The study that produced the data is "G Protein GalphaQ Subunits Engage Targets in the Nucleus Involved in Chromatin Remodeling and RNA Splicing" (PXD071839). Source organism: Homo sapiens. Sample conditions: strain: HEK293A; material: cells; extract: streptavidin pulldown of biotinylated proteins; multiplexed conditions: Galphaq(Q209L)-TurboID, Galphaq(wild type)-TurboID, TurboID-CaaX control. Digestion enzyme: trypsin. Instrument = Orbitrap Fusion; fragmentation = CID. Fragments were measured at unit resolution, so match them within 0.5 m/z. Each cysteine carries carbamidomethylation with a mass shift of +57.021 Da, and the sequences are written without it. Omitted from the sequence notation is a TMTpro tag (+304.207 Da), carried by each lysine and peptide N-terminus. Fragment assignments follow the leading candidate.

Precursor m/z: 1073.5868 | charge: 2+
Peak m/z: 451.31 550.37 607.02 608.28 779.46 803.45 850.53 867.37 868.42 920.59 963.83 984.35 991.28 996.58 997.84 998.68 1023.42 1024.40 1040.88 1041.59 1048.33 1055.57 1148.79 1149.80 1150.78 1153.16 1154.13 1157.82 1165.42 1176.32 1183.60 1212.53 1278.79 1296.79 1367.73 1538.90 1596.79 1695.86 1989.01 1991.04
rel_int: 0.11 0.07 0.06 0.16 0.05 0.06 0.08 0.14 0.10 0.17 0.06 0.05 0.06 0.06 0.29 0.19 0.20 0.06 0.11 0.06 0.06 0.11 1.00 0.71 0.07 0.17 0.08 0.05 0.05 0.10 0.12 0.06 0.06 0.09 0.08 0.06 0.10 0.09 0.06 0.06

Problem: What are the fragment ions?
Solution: 451.31: y1 +K | 550.37: y2 +V | 779.46: y4 +ND | 1538.90: y11 | 608.28: b3 +TSD | 1183.60: b8 | 1296.79: b9 +I | 1367.73: b10 +A | 1596.79: b12 +ND | 1695.86: b13 +V

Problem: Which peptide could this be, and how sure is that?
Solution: TSDIFEADIANDVK
Probability: 99%

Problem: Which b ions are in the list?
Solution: b3, b8, b9, b10, b12 and b13.

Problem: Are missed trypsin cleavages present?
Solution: No site was missed.